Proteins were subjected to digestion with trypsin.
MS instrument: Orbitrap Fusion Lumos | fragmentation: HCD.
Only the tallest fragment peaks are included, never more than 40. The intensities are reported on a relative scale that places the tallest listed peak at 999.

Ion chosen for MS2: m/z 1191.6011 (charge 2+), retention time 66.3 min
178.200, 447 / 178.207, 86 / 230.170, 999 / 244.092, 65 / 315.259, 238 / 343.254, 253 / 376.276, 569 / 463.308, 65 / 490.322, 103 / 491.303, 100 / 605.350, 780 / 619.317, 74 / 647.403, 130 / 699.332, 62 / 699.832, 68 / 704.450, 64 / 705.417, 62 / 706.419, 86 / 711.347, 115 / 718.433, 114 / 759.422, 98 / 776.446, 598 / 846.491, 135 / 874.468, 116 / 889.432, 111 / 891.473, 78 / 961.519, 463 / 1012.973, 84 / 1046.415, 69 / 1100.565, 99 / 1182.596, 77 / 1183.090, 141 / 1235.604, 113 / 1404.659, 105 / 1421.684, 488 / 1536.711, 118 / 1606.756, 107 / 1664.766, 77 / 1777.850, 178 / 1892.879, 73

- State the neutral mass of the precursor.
  2381.188 Da, the result of (m/z minus 1.00728) times 2.

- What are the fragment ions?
  y1 = 376.28, y2 = 491.30, y3 = 647.40, y4 = 776.45, y5 = 891.47, y8 = 1235.60, y9 = 1421.68, y9^2 = 711.35, y10 = 1536.71, y11 = 1664.77, y12 = 1777.85, y12^2 = 889.43, y13 = 1892.88, b1 = 343.25, b2 = 490.32, b3 = 605.35, b4 = 718.43, b5 = 846.49, b6 = 961.52, b11 = 1606.76, y4-17 = 759.42, y9-17 = 1404.66, a1 = 315.26, p-18^2 = 1182.60, p-17^2 = 1183.09, int. QD = 244.09, tag ion = 230.17

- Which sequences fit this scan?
  [TMT6plex]-IFDLQDWSQEDERDK[TMT6plex]
Probability: 0.99

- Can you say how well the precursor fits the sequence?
  The deviation from the calculated m/z of 1191.6025 is -1.2 ppm.

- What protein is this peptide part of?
  Succinate--CoA ligase [ADP-forming] subunit beta, mitochondrial (Sucla2, Q9Z2I9), residues 288 to 302.

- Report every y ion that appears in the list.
  y1, y2, y3, y4, y5, y8, y9, y10, y11, y12 and y13.

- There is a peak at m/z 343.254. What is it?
  The ion observed at m/z 343.254 is b1. It represents the first residue (I), charge 1+.